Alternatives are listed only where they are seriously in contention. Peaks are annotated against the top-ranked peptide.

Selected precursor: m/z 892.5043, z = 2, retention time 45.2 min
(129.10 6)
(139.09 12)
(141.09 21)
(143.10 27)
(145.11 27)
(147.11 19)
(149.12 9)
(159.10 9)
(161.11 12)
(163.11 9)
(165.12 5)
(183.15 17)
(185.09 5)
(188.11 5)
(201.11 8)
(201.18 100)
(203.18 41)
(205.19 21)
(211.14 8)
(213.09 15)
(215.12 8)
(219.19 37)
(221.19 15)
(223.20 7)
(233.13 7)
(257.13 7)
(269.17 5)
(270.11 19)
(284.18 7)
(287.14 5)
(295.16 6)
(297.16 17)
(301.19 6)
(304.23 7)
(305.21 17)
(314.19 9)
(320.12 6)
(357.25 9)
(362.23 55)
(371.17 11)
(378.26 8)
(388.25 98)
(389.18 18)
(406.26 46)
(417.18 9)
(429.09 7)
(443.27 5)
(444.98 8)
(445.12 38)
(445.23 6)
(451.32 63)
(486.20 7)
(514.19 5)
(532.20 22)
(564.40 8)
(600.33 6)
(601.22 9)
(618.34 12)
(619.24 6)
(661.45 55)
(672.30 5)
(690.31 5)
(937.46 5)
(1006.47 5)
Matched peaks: 451.32 (y1) | 661.45 (y3) | 406.26 (b1) | 305.21 (whole tag) | 618.34 (b3) | 564.40 (y2) | 378.26 (a1) | 600.33 (b3-H2O) | 937.46 (b6) | 1006.47 (b7-H2O)
Call: (itraq8)-TPDGFDSVPLK(itraq8)
Confidence in the match: confident, 99%
Modified residues: an iTRAQ 8-plex tag on the N-terminus and an iTRAQ 8-plex tag on K11
Formula: C67[13C]14H130N18[15N]2O24
Precursor mass error: -2.1 ppm
Explained intensity: 21%
Source protein: Endosome/lysosome-associated apoptosis and autophagy regulator 1 (Elapor1, B2RYC5)
Protein positions: 731-741
Neutral mass: 1782.994 Da
Order not shown by the fragments: P2-D3, G4-D6, S7-V8

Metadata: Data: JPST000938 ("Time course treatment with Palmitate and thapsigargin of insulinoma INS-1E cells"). The sample was sourced from Rattus rattus. Experimental condition: material: INS-1E insulinoma cells; strain: INS-1E. Proteolysis: trypsin. Instrument and fragmentation method: LTQ Orbitrap Velos, HCD.